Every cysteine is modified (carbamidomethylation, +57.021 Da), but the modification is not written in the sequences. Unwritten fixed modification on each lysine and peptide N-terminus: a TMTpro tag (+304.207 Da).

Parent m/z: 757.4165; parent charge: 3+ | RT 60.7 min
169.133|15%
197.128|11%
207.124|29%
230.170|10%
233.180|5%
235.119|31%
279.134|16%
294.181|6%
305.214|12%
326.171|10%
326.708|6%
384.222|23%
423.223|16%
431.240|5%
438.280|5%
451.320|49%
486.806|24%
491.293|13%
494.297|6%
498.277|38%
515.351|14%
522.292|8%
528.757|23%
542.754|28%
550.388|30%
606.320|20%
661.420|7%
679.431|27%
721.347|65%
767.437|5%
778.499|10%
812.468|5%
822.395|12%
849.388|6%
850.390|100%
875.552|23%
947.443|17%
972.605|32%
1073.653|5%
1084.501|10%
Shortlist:
* WDDEPHITPPVEVK (almost certain, 99%)
Molecular formula: C92[13C]14H162N20[15N]4O30 | Calculated monoisotopic mass: 2269.2240 Da
What each peak is:
PV-CO internal	169.13
PV internal	197.13
PH-CO internal	207.12
PH internal	235.12
PPV internal	294.18
intact tag	305.21
PVE internal	326.17
PPVE internal	423.22
y5 2+	438.28
y1	451.32
y6 2+	486.81
b1	491.29
PPVEV internal	522.29
b6 2+	542.75
y2	550.39
b2	606.32
y3-H2O	661.42
y3	679.43
b3	721.35
y4	778.50
a4	822.40
b4	850.39
y5	875.55
b5	947.44
y6	972.61
y7	1073.65
b6	1084.50

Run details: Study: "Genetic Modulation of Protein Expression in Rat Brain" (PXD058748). Species: Rattus norvegicus. Experimental condition: material: whole brain. Digestion of the proteins employed trypsin. Data were collected with HCD fragmentation on Orbitrap Fusion.